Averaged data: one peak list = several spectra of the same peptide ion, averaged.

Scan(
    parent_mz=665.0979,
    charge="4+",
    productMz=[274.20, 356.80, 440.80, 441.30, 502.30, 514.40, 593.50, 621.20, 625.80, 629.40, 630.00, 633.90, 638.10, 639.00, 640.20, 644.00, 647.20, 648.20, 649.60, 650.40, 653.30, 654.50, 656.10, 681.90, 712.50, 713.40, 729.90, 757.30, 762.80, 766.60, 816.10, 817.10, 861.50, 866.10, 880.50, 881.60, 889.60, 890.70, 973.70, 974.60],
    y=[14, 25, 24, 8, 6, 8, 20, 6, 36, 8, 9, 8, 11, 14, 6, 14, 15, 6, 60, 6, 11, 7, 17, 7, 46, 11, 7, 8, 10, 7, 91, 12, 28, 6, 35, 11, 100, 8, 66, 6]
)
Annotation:
b15^2+: 889.60
b14^2+: 816.10
b17^2+: 973.70
b11^2+ or b17^3+: 649.60
y6: 712.50
b16^3+: 625.80
y8: 880.50
y6^2+: 356.80
y8^2+: 440.80
b15^3+: 593.50
y2: 274.20
y8 M+1: 881.60
y6 M+1: 713.40
y9^2+: 514.40
y13^2+: 729.90
b18^3+: 681.90
y4: 502.30
Proposed sequence: M(+15.99)PPHYVQPHPPFSVFPAPILDVR
Probability correct: 0.99
Matched intensity: 71%
Cleavages seen: 8 of 22
Protein: Uncharacterized FAD-binding protein C12C2.03c (SPBC12C2.03c, Q09744)
Order not shown by the fragments: M1-P10, P11-V14, L20-D21, V22-R23

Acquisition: The biological material was derived from Schizosaccharomyces pombe. Fragmentation was carried out by CID. MS2 resolution: low (0.5 m/z tolerance).